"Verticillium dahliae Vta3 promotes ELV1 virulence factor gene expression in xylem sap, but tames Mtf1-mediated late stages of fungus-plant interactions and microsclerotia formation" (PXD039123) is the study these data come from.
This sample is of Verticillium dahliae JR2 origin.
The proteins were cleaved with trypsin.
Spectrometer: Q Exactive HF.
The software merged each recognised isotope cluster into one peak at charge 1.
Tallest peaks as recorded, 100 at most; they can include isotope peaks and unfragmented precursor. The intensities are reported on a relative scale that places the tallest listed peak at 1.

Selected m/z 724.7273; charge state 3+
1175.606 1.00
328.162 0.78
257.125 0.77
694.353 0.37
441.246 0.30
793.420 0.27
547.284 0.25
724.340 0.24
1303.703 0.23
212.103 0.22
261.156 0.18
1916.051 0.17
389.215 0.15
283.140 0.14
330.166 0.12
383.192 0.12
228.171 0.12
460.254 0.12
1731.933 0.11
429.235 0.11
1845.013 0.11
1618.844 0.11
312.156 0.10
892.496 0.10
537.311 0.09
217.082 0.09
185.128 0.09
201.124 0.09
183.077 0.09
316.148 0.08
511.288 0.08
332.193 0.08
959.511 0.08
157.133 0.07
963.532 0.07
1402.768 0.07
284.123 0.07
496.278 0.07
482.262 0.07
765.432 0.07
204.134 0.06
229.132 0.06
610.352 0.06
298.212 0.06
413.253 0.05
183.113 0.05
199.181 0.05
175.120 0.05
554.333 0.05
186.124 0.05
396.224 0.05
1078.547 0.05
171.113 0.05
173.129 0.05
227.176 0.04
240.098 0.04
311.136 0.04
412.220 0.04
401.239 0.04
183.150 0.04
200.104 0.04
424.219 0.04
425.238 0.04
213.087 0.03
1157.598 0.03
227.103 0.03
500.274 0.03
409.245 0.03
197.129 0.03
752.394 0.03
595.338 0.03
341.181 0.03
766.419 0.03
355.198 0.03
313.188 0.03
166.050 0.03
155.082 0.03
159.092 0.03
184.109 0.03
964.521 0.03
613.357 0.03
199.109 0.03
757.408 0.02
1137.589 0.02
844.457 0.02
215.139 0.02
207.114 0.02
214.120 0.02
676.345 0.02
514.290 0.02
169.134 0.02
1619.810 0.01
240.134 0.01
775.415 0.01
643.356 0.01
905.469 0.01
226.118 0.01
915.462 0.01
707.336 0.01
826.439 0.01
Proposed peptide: [Carbamidomethyl]-AQAILSEVKPDAVVFSAGAGGK
Probability correct: 0.65
Lower-ranked matches: none close
Precursor neutral mass: 2171.160 Da
Fragment annotation: 157.133 int AI-CO, 171.113 int AV, 173.129 int LS-CO, 183.113 int LS-H2O, 185.128 int AI, 186.124 y(2)-H2O, 199.181 int IL-CO, 200.104 int QA, 201.124 int LS, 204.134 y(2), 213.087 int PD, 217.082 int SE, 227.176 int IL, 228.171 int VK, 229.132 a(2), 240.098 b(2)-NH3, 257.125 b(2), 261.156 y(3), 284.123 int PDA, 298.212 int AIL, 311.136 b(3)-NH3, 312.156 int LSE-H2O, 313.188 int QAI, 316.148 int SEV, 328.162 b(3), 330.166 int LSE, 332.193 y(4), 341.181 int KPD, 383.192 int PDAV, 389.215 y(5), 412.220 int KPDA, 413.253 a(4), 424.219 b(4)-NH3, 429.235 int LSEV, 441.246 b(4), 460.254 y(6), 482.262 y(11)++, 547.284 y(7), 554.333 b(5), 676.345 y(8)-H2O, 694.353 y(8), 752.394 b(7)-H2O, 757.408 y(16)-H2O++, 775.415 y(9)-H2O, 793.420 y(9), 892.496 y(10), 963.532 y(11), 1078.547 y(12), 1157.598 y(13)-H2O, 1175.606 y(13), 1303.703 y(14), 1402.768 y(15), 1618.844 y(17), 1731.933 y(18), 1845.013 y(19), 1916.051 y(20)